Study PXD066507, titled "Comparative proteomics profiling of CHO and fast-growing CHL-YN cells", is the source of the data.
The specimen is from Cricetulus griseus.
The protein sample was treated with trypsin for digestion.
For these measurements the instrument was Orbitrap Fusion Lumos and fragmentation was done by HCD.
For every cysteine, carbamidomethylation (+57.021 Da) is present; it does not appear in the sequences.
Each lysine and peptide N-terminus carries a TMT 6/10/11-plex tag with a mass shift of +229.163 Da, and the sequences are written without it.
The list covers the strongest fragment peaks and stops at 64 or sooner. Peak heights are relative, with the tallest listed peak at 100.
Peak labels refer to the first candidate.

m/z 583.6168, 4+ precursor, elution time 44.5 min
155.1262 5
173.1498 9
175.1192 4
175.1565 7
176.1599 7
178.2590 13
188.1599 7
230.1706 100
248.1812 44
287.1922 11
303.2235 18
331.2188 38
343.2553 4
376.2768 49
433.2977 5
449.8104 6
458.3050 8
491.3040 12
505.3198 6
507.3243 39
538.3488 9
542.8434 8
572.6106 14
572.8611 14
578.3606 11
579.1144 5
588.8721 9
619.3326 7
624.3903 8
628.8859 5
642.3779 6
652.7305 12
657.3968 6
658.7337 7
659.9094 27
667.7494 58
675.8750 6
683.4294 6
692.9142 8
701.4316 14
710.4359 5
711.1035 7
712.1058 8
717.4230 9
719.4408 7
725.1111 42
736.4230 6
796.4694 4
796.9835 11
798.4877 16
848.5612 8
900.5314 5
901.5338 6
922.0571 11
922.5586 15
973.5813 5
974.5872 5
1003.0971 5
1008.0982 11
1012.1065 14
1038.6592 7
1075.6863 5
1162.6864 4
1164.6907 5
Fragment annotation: 230.1706 [whole tag], 303.2235 [a1], 331.2188 [b1], 376.2768 [y1], 449.8104 [b4^2], 491.3040 [y2], 507.3243 [b5^2], 538.3488 [y6^2], 542.8434 [b6^2], 578.3606 [b7^2], 579.1144 [prec-18^4], 588.8721 [y7^2], 624.3903 [y8^2], 628.8859 [b8^2], 652.7305 [b13^3], 657.3968 [b9^2], 659.9094 [y9^2], 667.7494 [y13^3], 683.4294 [internal PIKD], 692.9142 [b10^2], 717.4230 [y10^2], 848.5612 [y3], 1075.6863 [y6]
Potential peptides: {"TPIKDAATGAVKDK": "very strong, 99%"}
PTMs: only the fixed ones
Cleavages seen: 11 of 13
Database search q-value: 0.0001
From protein: Very long-chain specific acyl-CoA dehydrogenase, mitochondrial (Acadvl, G3GYA2)
Protein positions: 262-275
Residues the ladder does not order: P2-K4